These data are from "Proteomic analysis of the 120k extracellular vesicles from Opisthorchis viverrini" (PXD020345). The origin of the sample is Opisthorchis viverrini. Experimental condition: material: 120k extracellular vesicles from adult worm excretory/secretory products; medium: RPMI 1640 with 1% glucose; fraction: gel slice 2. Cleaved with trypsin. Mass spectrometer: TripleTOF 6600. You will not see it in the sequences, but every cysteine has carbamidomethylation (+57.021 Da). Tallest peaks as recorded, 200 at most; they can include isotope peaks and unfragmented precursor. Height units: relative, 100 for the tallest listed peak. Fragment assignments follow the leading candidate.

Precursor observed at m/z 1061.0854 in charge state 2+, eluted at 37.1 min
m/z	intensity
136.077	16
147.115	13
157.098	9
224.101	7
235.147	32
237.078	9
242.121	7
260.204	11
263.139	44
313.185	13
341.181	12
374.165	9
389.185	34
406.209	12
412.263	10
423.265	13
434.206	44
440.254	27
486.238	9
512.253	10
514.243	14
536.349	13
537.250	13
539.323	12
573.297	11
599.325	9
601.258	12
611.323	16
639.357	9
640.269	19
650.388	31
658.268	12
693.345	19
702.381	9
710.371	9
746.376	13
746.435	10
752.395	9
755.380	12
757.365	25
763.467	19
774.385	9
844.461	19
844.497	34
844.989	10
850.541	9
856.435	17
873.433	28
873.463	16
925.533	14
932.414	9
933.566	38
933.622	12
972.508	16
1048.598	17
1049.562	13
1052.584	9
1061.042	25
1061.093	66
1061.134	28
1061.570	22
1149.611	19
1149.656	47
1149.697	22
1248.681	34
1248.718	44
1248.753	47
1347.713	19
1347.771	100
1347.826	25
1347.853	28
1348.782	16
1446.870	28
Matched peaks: 147.115 y1 | 423.265 y3 | 536.349 y4 | 650.388 y5 | 763.467 y6 | 933.566 y8 | 1048.598 y9 | 1149.656 y10 | 1248.718 y11 | 1347.771 y12 | 1446.870 y13 | 844.497 y16(2+) | 263.139 b2 | 434.206 b4 | 774.385 b8 | 873.433 b9 | 972.508 b10 | 746.435 y6-NH3 | 601.258 b6-NH3 | 757.365 b8-NH3 | 856.435 b9-NH3 | 235.147 a2 | 406.209 a4 | 1052.584 precursor-NH3(2+) | 157.098 int VG | 341.181 int PSGV | 440.254 int PSGVV | 539.323 int PSGVVV | 136.077 imm Y | 1348.782 y12+i
Best hit: YVGNPSGVVVTDGILNLYLK, high, 99%
Modified residues: none; Formula: C98H157N23O29; Error: +2.1 ppm; Explained intensity: 51%; Backbone bonds with an ion: 13 of 19; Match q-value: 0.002; Measured neutral mass: 2120.156 Da; Order taken from the database: Y1-V2, G3-N4, P5-G7, G13-I14, Y18-L19